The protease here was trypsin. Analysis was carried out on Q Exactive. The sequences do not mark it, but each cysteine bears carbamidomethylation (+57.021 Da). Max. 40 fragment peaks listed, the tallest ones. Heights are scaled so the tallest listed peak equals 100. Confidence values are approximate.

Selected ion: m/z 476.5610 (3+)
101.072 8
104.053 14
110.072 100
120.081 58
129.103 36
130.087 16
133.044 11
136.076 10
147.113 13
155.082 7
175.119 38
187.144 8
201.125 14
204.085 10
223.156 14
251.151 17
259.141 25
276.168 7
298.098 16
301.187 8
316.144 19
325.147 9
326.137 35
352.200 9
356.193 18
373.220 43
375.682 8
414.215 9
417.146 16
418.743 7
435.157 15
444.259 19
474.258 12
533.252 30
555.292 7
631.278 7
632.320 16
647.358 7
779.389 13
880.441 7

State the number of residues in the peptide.
It contains 11 residues.

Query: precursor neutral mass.
(m/z − 1.00728) × 3 = 1426.661 Da.

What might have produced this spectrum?
HCHLTFVCPTR (very high)

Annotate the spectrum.
immonium H (110.072) | immonium F (120.081) | immonium C(cam) (133.044) | y1 (175.119) | internal HL-CO (223.156) | internal HL (251.151) | y2-NH3 (259.141) | y2 (276.168) | b2 (298.098) | b5-H2O 2+ (316.144) | b5 2+ (325.147) | internal HLT (352.200) | y3-NH3 (356.193) | y3 (373.220) | b3-H2O (417.146) | b3 (435.157) | y4 (533.252) | b5-H2O (631.278) | y5 (632.320) | y6 (779.389) | y7 (880.441)

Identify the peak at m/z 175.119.
m/z 175.119: y1, the last residue (R), charge 1+.